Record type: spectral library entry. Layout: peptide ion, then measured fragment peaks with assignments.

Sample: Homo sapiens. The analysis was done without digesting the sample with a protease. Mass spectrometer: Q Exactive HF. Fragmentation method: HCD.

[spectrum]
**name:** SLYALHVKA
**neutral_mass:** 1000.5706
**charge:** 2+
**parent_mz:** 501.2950
173.1287;100 a2,
86.0971;56 Imm-L/I,
136.0759;40 Imm-Y,
129.1025;34,
72.0815;26 Imm-V,
201.1236;22 b2,
84.0814;20 Imm-K-17,
70.0659;17,
201.0873;17,
110.0717;15 Imm-H,
132.1022;13,
584.3199;13,
801.4620;12 y7,
173.0924;12,
84.0451;11,
102.0555;10,
485.2518;10 internal YALH,
120.0812;9,
638.3997;9 y6,
185.1650;9,
322.1876;9 internal ALH,
237.1349;7 internal HV,
454.2774;6 y4,
213.9259;6,
401.2358;6 y7^2+,
218.1499;6 y2,
101.0715;6,
74.0607;6,
802.4529;6,
421.2564;5 internal ALHV,
567.3616;5 y5,
457.2570;5,
556.3262;5,
143.1181;5,
251.1507;5 internal LH,
87.0560;5,
215.1393;4,
548.2858;4,
90.0556;4 y1,
350.2191;4 internal LHV,
155.0815;4,
317.2185;4 y3,
235.1084;3 internal YA,
243.1342;3,
207.1132;3 internal YA-28,
112.0873;3,
334.7086;3,
203.1393;3,
209.1400;3 internal HV-28,
171.1131;3,
364.1879;2 b3,
159.0765;2,
118.0866;2,
247.1082;2,
213.1602;2,
790.4315;2,
157.1338;2,
187.1080;2,
129.0662;2,
229.1187;2,
577.3105;2,
136.0621;2,
298.1398;2,
219.1496;2
Est. probability: 0.99

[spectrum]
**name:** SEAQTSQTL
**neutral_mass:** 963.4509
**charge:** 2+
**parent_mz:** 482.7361
86.0971;100 Imm-L/I,
129.1026;93,
132.1022;69 y1,
217.0823;69 b2,
189.0873;64 a2,
84.0815;61,
74.0608;49 Imm-T,
233.1500;43 y2,
70.0659;43,
72.0815;28,
101.0715;26 Imm-Q,
110.0718;23,
171.0766;19,
200.1033;18,
84.0451;18 Imm-E-18,
216.0981;16,
213.0278;12,
216.1346;11,
288.1194;11 b3,
520.2521;10,
154.0501;10,
215.1395;10 y2-18,
187.1446;9,
91.0548;9,
343.1983;9 y3-18,
102.0555;9 Imm-E,
188.1032;8,
317.1458;8 internal QTS,
212.1035;8,
120.0812;8,
230.1137;8,
301.1509;7 internal AQT,
129.0662;7,
87.0560;7,
213.0873;7,
416.1791;7 b4,
198.0874;6,
326.1712;6,
418.1935;6 internal TSQT,
240.1344;6,
299.1350;6 internal QTS-18,
126.0554;6,
173.0922;6,
305.1456;6,
517.2258;6 b5,
430.2293;5 y4-18,
333.2138;5,
159.0769;5,
199.1082;5,
199.0717;5 b2-18,
246.1816;5,
136.0759;5,
205.1008;5,
425.6945;4,
143.0819;4,
531.2784;4 y5-18,
157.0976;4,
155.0817;4,
284.6223;4,
118.0868;4,
185.0925;4,
183.0770;4,
283.1408;4 internal AQT-18,
282.1089;4
Est. probability: 0.99